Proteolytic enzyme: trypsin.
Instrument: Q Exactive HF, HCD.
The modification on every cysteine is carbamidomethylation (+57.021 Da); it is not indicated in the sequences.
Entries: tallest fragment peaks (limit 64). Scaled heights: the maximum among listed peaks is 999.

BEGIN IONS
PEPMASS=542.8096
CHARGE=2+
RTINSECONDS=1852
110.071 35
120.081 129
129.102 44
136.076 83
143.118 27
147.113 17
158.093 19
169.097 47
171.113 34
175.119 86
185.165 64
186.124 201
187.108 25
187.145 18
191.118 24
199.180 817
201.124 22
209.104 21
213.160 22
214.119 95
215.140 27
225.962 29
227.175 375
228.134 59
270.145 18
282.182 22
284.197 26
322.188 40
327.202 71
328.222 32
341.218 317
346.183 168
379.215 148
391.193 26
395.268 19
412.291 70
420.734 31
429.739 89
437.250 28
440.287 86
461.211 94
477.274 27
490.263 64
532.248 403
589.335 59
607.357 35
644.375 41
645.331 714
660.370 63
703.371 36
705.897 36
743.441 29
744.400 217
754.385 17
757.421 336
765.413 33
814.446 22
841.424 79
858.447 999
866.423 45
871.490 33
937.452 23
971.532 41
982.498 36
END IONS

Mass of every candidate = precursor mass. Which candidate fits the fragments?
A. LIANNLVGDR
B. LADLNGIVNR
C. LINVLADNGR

LINVLADNGR, labeled C.

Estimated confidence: 99%
Fragment matches: y1-NH3 158.093; y1 175.119; internal VL-CO 185.165; internal NV-CO 186.124; a2 199.180; internal VL 213.160; internal NV 214.119; b2 227.175; internal IN 228.134; internal VLA 284.197; internal INV 327.202; b3 341.218; y3 346.183; a4 412.291; b4 440.287; y4 461.211; y5 532.248; y6 645.331; y7 744.400; y8-NH3 841.424; y8 858.447; y9 971.532